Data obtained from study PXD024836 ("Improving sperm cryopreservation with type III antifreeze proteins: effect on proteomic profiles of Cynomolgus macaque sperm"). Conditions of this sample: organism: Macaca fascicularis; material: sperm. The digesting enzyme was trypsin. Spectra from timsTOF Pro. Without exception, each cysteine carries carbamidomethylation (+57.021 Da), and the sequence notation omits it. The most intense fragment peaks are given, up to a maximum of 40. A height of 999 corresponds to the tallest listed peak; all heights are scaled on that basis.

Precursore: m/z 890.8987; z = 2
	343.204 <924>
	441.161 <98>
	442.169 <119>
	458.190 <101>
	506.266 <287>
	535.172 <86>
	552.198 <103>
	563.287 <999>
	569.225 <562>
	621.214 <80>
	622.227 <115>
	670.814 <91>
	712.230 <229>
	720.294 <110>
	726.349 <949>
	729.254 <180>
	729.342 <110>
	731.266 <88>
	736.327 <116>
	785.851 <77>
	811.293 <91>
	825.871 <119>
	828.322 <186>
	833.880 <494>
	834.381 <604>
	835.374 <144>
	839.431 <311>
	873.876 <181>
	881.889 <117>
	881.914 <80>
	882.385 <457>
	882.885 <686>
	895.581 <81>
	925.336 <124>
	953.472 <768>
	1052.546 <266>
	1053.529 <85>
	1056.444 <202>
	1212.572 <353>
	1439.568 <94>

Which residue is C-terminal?
R = arginine.

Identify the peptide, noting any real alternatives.
NPDNQCVNIYGYPAR (very strong)

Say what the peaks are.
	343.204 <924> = y3
	441.161 <98> = ?
	442.169 <119> = ?
	458.190 <101> = ?
	506.266 <287> = y4
	535.172 <86> = ?
	552.198 <103> = b5-NH3
	563.287 <999> = y5
	569.225 <562> = b5
	621.214 <80> = ?
	622.227 <115> = ?
	670.814 <91> = y11(2+)
	712.230 <229> = b6-NH3
	720.294 <110> = ?
	726.349 <949> = y6
	729.254 <180> = b6
	729.342 <110> = ?
	731.266 <88> = ?
	736.327 <116> = ?
	785.851 <77> = ?
	811.293 <91> = b7-NH3
	825.871 <119> = ?
	828.322 <186> = b7
	833.880 <494> = y14(2+)
	834.381 <604> = y14(2+) M+1
	835.374 <144> = ?
	839.431 <311> = y7
	873.876 <181> = ?
	881.889 <117> = precursor-H2O(2+)
	881.914 <80> = ?
	882.385 <457> = precursor-NH3(2+)
	882.885 <686> = precursor-NH3(2+) M+1
	895.581 <81> = ?
	925.336 <124> = b8-NH3
	953.472 <768> = y8
	1052.546 <266> = y9
	1053.529 <85> = ?
	1056.444 <202> = ?
	1212.572 <353> = y10
	1439.568 <94> = ?